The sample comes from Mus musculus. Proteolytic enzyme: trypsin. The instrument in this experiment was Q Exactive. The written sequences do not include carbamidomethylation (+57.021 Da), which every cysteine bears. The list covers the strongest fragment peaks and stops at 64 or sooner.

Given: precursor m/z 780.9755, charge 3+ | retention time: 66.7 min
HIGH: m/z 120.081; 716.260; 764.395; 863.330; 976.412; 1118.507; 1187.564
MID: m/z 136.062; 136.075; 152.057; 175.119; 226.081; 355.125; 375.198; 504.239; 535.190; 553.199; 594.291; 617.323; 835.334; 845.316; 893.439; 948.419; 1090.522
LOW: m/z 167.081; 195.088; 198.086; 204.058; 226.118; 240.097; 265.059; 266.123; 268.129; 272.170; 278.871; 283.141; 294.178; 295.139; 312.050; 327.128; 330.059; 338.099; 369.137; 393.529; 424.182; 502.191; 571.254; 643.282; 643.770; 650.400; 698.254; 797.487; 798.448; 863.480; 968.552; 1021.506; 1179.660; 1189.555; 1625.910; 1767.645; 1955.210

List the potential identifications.
HGAGDDY[Phospho]FIPS[Phospho]QEFLEAER, probability 99%

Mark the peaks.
{"y1": 175.119, "y3": 375.198, "y4": 504.239, "y5": 617.323, "y6": 764.395, "y7": 893.439, "y8": 1021.506, "y10++": 643.282, "b2": 195.088, "b3": 266.123, "b6": 553.199, "y9-H3PO4": 1090.522, "y10-H3PO4": 1187.564, "y10-H3PO4++": 594.291, "b6-H2O": 535.190, "immonium F": 120.081, "immonium Y": 136.075}

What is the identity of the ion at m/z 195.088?
The peak at m/z 195.088 is the ion b2, which here means the first 2 residues (HG), charge 1+.

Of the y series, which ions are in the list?
y1, y3, y4, y5, y6, y7, y8 and y10.

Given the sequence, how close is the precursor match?
Error -3.9 ppm vs. calculated m/z 780.9785.